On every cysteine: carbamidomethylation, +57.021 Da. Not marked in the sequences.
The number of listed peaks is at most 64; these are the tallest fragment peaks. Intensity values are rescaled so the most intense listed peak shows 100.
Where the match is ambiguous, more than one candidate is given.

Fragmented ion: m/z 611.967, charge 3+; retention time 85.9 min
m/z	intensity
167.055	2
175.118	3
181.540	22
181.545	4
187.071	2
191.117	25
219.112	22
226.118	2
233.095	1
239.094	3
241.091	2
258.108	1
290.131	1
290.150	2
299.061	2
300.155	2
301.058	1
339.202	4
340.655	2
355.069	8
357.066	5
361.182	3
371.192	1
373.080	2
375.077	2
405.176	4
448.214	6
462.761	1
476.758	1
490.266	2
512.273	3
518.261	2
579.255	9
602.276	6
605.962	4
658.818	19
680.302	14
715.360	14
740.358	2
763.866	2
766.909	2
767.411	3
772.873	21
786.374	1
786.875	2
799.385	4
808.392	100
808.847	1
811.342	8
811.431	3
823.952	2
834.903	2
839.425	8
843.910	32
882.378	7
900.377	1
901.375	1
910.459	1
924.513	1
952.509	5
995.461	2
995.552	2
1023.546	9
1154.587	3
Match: unknown
Measured neutral mass: 1832.879 Da

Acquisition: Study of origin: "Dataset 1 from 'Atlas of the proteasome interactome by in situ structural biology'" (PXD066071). Derived from Homo sapiens. Digestion protease: trypsin. Mass spectrometer used: Orbitrap Eclipse.